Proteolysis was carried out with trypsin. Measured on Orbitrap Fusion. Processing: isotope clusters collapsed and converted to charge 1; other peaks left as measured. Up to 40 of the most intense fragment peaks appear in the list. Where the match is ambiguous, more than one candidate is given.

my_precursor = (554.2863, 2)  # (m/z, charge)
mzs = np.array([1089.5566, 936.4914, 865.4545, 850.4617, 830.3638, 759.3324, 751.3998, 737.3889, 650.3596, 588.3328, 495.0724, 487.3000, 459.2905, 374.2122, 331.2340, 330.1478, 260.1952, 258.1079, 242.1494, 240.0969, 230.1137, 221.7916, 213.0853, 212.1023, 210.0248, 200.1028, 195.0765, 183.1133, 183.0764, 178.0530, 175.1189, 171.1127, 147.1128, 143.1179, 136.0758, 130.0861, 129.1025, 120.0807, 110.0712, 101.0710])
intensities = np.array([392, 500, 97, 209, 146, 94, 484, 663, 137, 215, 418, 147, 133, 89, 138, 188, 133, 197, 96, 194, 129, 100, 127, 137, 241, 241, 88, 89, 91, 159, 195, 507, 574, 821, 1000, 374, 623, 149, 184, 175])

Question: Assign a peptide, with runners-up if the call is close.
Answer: QEVYEQALK
How sure: very high, 99%

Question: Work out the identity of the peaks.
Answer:
mz,ion
136.0758,immonium Y
129.1025,y1-H2O
147.1128,y1
751.3998,y6
130.0861,y1-NH3
588.3328,y5
850.4617,y7
258.1079,b2
240.0969,b2-H2O
101.0710,a1
830.3638,b7-H2O
331.2340,y3
459.2905,y4
260.1952,y2
230.1137,a2
759.3324,b6-H2O

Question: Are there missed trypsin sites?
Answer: No.

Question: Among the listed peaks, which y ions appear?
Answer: y1, y2, y3, y4, y5, y6 and y7.